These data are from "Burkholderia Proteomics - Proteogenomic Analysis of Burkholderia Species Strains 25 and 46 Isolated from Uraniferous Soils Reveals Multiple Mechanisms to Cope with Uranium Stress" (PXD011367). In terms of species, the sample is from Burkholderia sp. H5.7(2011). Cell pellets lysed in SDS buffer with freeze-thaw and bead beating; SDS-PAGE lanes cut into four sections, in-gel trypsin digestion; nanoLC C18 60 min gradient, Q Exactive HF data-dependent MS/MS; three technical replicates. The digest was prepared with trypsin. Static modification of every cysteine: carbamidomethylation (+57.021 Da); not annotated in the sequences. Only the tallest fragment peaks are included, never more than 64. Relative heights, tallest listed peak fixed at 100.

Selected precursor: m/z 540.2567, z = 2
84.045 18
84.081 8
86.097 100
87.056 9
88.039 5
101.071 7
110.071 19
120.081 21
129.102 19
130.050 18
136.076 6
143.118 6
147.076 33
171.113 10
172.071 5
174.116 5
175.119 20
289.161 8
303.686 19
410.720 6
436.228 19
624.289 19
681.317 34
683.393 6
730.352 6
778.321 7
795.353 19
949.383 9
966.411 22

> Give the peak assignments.
86.097 is imm(L/I) | 87.056 is imm(N) | 120.081 is imm(F) | 143.118 is a2 | 171.113 is b2 | 172.071 is internal GN | 175.119 is y1 | 289.161 is y2 | 436.228 is y3 | 624.289 is y5 | 681.317 is y6 | 778.321 is y7-NH3 | 795.353 is y7 | 949.383 is y9-NH3 | 966.411 is y9

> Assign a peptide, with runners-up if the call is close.
#1 LGNNGGMFNR | 99%

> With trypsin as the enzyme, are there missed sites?
No missed cleavages.

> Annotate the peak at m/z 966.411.
What appears at m/z 966.411 is y9, namely the last 9 residues (GNNGGMFNR), charge 1+.

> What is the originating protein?
Outer membrane protein (opcP1, Q45106, Burkholderia cepacia), residues 86 to 95 (shared; other genes: 2).